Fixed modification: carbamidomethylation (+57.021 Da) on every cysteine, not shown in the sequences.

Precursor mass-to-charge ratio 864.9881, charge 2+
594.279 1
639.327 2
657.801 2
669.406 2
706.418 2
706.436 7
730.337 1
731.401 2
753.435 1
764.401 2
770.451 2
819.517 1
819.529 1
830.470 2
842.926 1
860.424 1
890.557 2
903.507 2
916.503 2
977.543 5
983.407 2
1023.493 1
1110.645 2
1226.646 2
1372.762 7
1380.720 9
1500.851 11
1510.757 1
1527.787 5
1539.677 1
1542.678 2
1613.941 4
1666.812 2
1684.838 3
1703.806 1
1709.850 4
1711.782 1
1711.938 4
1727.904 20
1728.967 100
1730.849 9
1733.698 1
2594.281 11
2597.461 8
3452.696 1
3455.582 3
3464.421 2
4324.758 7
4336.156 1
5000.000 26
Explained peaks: y7+ = 731.40, y8+ = 830.47, y9+ = 977.54, y13+ = 1372.76, y14+ = 1500.85, y15+ = 1613.94, prec+ = 1728.97
Proposed sequence: DIKPANIFVSAEGIVR
Confidence: good, 90%
Chemical formula: C78H129N21O23; Monoisotopic mass: 1727.9570 Da; Matched intensity: 45%; Bonds covered: 6 of 15; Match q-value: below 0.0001

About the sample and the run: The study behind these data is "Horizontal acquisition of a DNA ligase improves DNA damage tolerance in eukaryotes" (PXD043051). The origin of the sample is Adineta vaga. Experimental condition: material: whole animal soluble protein extract. The peptides result from digestion with trypsin. The instrument in this experiment was timsTOF Pro.